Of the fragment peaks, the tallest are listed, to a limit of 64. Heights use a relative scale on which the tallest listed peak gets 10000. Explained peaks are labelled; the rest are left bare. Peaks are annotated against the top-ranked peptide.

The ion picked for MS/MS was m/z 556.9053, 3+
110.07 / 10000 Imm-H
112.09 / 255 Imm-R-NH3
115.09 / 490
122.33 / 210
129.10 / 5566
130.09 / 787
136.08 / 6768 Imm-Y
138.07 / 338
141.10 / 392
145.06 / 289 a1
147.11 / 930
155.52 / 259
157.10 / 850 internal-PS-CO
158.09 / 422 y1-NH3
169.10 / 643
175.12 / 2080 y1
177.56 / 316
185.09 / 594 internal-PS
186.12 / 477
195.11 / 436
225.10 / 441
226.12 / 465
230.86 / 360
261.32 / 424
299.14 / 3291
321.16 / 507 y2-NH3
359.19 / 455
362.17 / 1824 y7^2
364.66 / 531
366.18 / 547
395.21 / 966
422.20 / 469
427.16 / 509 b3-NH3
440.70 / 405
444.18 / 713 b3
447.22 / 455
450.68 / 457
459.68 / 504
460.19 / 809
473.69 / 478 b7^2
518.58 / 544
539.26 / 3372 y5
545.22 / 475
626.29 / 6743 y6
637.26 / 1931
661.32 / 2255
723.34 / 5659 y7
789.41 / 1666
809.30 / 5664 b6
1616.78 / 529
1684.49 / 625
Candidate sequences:
#1 (+57.02)-DRDYSDHPSGGSYR | 20%
#2 D(+57.02)RDYSDHPSGGSYR | 5%
#3 DRD(+57.02)YSDHPSGGSYR | 5%
Precursor neutral mass: 1667.694 Da

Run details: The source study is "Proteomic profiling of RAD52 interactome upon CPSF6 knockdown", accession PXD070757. In terms of species, the sample is from Homo sapiens. Sample conditions: strain: HEK293T; material: cells; treatment: RAD52-FLAG bait; extract: anti-FLAG immunoprecipitation. Protease used: trypsin. These are HCD spectra acquired on Q Exactive.